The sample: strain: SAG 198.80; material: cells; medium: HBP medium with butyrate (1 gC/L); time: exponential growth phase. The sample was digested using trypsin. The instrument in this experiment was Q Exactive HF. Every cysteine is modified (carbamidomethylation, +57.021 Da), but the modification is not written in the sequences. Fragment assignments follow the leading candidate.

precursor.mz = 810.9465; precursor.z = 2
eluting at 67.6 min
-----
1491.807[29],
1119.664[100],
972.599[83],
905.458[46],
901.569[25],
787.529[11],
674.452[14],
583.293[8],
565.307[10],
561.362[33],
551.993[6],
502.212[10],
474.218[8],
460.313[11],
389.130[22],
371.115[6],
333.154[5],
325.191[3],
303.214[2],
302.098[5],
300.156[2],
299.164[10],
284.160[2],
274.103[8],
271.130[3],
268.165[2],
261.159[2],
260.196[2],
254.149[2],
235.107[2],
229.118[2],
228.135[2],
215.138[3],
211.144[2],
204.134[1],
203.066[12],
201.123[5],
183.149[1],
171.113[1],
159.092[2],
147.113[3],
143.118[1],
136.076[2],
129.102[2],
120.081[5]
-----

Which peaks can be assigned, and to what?
ion	m/z
imm F	120.081
y1-H2O	129.102
y1	147.113
int. SL	201.123
b2	203.066
int. IT	215.138
int. NL	228.135
int. DL	229.118
y2	260.196
int. LF	261.159
b3	274.103
int. ADL	300.156
int. DAD	302.098
int. FAN	333.154
b4-H2O	371.115
b4	389.130
y4	460.313
a5	474.218
b5	502.212
y5	561.362
y7	787.529
y8	901.569
y9	972.599
y10	1119.664

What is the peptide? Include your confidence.
SDADLFANLITSLIK
Probability correct: 0.99
Alternative assignments: nothing close